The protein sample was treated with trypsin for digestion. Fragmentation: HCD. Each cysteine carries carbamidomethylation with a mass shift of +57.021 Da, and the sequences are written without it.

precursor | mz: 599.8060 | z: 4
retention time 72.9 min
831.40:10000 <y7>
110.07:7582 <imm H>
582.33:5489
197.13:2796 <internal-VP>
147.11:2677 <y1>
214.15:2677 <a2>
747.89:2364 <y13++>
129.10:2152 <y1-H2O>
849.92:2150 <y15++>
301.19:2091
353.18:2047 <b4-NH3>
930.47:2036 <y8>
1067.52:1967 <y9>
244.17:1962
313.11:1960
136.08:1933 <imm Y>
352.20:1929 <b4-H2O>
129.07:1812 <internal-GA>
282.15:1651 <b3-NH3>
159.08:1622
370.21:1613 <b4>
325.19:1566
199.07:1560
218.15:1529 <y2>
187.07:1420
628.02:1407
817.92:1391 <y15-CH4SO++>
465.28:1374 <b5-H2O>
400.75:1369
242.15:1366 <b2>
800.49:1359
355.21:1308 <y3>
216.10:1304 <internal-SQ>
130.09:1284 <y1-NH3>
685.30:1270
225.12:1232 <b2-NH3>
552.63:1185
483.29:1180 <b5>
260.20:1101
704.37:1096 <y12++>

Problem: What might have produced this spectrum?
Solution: QIGAISQGM(ox)SVQLHVPYSEHAK
Probability correct: 0.99

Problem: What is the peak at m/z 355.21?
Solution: m/z 355.21 corresponds to y3, i.e. the last 3 residues (HAK), charge 1+.

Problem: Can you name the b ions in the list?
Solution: b2, b4 and b5.

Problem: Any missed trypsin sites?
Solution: Missed sites: 0.

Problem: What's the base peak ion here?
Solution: Ion y7 is the peak at m/z 831.40: the last 7 residues (PYSEHAK), charge 1+.